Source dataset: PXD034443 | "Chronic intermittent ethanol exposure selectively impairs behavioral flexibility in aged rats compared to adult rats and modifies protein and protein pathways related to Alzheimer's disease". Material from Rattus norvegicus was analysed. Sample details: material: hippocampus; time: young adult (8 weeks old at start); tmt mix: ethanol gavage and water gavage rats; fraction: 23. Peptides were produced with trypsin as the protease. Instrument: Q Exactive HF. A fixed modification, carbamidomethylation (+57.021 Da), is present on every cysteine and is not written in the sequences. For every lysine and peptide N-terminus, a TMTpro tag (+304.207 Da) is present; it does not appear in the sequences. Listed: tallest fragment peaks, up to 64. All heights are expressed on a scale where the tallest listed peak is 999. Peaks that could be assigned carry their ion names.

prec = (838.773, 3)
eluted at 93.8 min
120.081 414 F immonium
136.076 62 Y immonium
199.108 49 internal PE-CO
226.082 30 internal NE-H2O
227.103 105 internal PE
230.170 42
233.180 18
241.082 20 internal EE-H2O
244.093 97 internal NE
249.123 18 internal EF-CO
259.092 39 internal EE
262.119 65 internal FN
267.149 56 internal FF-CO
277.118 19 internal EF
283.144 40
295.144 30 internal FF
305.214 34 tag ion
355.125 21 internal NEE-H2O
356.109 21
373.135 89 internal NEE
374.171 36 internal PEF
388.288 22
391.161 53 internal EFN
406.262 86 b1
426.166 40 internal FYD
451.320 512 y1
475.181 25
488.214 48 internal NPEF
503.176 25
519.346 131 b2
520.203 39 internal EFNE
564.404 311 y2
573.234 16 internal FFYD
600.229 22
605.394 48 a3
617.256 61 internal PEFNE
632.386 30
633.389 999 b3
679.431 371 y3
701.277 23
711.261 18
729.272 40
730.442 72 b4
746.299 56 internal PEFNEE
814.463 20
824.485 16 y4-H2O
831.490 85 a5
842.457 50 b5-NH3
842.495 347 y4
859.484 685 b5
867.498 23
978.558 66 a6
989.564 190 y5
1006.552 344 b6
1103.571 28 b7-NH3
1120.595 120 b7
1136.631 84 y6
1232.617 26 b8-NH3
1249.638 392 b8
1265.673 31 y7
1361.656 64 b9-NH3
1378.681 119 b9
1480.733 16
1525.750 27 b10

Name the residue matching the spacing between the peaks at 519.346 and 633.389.
That is a gap of 114.043, so it matches asparagine (N) (residue mass 114.043).

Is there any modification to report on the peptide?
No, none.

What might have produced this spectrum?
TLNPEFNEEFFYDIK
Confidence in the match: 99%
Other candidates: none

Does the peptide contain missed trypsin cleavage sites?
Missed cleavages: none.

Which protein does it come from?
Rabphilin-3A (Rph3a, P47709), residues 602 to 616.